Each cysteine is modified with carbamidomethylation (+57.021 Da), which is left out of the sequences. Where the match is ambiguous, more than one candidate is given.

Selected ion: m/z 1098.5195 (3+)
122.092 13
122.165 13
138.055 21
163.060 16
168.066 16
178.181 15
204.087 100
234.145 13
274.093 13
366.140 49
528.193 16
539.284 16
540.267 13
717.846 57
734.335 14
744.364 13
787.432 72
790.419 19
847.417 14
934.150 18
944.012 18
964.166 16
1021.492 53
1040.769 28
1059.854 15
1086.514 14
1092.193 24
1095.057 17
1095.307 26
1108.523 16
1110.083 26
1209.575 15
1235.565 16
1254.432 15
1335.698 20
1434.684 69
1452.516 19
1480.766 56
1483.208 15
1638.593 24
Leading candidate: EAESCD(-h2o)CLQGFQLTHSLGGGTGSGMGTLLISK
Probability: 15%
Could also be: EAESCD(-h2o)CLQGFQLTHSLGGGTGSGMGTLLLSK 15%
Precursor neutral mass: 3292.537 Da
Peak identities for the first candidate: 234.145: y2; 1335.698: y15; 944.012: y20^2; 1110.083: y23^2

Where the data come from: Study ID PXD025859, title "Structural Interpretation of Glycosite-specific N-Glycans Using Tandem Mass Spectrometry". Recorded for this sample: organism: Mus musculus; material: brain; treatment: hexosaminidase. The sample was digested using trypsin. Instrument: Orbitrap Fusion Lumos; fragmentation: HCD.